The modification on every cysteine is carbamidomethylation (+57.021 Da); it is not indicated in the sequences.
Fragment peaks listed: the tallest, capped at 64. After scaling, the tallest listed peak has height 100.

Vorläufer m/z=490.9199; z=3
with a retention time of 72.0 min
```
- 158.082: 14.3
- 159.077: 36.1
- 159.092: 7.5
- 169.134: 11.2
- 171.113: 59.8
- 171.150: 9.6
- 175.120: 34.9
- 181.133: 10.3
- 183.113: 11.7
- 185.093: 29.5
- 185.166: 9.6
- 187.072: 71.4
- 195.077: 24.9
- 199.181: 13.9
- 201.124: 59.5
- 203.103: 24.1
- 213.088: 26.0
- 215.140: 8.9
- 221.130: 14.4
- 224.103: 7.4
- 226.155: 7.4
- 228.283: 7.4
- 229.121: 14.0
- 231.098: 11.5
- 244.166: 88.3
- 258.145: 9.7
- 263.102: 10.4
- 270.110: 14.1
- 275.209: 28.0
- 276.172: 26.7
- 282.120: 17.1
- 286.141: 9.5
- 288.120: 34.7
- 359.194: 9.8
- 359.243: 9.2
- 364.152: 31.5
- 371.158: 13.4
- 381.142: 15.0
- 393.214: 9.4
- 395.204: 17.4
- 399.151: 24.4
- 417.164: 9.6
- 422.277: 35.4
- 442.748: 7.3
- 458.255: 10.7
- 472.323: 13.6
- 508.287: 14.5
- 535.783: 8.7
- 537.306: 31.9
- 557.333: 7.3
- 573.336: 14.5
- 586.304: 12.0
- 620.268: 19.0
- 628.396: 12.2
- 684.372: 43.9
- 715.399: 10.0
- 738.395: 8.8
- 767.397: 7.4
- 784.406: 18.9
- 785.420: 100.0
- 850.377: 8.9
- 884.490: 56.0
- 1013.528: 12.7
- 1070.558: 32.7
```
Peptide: GIETGEVTFDFKK (confidence 99%)
Mods: none
Elemental formula: C67H103N15O22
Calculated mass: 1469.7402 Da
Bonds covered: 10 of 12
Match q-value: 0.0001
Marked peaks:
```
- 158.082: 14.3 = unknown
- 159.077: 36.1 = unknown
- 159.092: 7.5 = unknown
- 169.134: 11.2 = unknown
- 171.113: 59.8 = b2
- 171.150: 9.6 = unknown
- 175.120: 34.9 = unknown
- 181.133: 10.3 = unknown
- 183.113: 11.7 = unknown
- 185.093: 29.5 = unknown
- 185.166: 9.6 = unknown
- 187.072: 71.4 = unknown
- 195.077: 24.9 = unknown
- 199.181: 13.9 = unknown
- 201.124: 59.5 = unknown
- 203.103: 24.1 = unknown
- 213.088: 26.0 = unknown
- 215.140: 8.9 = unknown
- 221.130: 14.4 = unknown
- 224.103: 7.4 = unknown
- 226.155: 7.4 = unknown
- 228.283: 7.4 = unknown
- 229.121: 14.0 = unknown
- 231.098: 11.5 = unknown
- 244.166: 88.3 = unknown
- 258.145: 9.7 = unknown
- 263.102: 10.4 = unknown
- 270.110: 14.1 = internal-ETG-H2O
- 275.209: 28.0 = y2
- 276.172: 26.7 = unknown
- 282.120: 17.1 = unknown
- 286.141: 9.5 = internal-GEV
- 288.120: 34.7 = internal-ETG
- 359.194: 9.8 = unknown
- 359.243: 9.2 = unknown
- 364.152: 31.5 = internal-TFD
- 371.158: 13.4 = unknown
- 381.142: 15.0 = unknown
- 393.214: 9.4 = y6++
- 395.204: 17.4 = unknown
- 399.151: 24.4 = unknown
- 417.164: 9.6 = internal-ETGE
- 422.277: 35.4 = y3
- 442.748: 7.3 = y7++
- 458.255: 10.7 = unknown
- 472.323: 13.6 = unknown
- 508.287: 14.5 = unknown
- 535.783: 8.7 = y9++
- 537.306: 31.9 = y4
- 557.333: 7.3 = unknown
- 573.336: 14.5 = unknown
- 586.304: 12.0 = y10++
- 620.268: 19.0 = unknown
- 628.396: 12.2 = unknown
- 684.372: 43.9 = y5
- 715.399: 10.0 = unknown
- 738.395: 8.8 = unknown
- 767.397: 7.4 = unknown
- 784.406: 18.9 = unknown
- 785.420: 100.0 = y6
- 850.377: 8.9 = unknown
- 884.490: 56.0 = y7
- 1013.528: 12.7 = y8
- 1070.558: 32.7 = y9
```

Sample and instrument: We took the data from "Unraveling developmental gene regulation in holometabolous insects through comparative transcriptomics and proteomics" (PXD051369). Material from Bombyx mori was analysed. Experimental condition: material: whole animal; time: pupa, day 3 post-pupation; stage: pupa. Digestion enzyme: trypsin. Acquired on Orbitrap Exploris 480 with HCD.